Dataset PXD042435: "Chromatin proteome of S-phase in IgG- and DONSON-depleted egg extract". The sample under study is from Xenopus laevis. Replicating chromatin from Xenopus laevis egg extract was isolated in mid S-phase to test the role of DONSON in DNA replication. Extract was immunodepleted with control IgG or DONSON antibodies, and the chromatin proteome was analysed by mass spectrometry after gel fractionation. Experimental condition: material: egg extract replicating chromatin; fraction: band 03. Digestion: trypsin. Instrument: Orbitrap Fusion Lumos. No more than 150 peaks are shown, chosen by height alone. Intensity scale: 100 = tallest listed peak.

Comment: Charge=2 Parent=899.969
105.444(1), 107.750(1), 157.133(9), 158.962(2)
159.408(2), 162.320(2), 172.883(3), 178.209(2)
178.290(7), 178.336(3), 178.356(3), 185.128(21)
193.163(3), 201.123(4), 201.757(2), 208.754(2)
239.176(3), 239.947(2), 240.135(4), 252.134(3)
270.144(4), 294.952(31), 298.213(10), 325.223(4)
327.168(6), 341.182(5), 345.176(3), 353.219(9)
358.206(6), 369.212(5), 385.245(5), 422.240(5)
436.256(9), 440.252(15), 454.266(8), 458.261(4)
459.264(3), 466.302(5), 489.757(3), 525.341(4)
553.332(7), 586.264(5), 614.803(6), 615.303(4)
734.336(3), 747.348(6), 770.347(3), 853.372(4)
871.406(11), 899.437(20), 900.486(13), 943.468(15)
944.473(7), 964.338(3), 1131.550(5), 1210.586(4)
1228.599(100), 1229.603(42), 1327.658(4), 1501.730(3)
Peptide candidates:
* AILSSVPSTPVC(+57.02)QTPNK (near certain, 99%)
Monoisotopic mass: 1797.9295 Da; Intensity explained: 58%; Backbone bonds with an ion: 9 of 16; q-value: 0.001; Observed mass: 1797.923 Da; Stretches of unproven order: A1-I2, S8-T9, P10-V11, C12-T14, P15-K17
Peak assignments:
- y3, 358.206
- y6, 747.348
- y8, 943.468
- y10, 1131.550
- y11, 1228.599
- y11^2, 614.803
- y12, 1327.658
- y14, 1501.730
- b2, 185.128
- b3, 298.213
- b4, 385.245
- y3-17, 341.182
- y11-18, 1210.586
- b5-18, 454.266
- b6-18, 553.332
- a2, 157.133
- internal LS, 201.123
- internal QTP, 327.168
- internal PVC(+57.02)QT, 586.264
- y11^2 isotope, 615.303
- y8 isotope, 944.473
- y11 isotope, 1229.603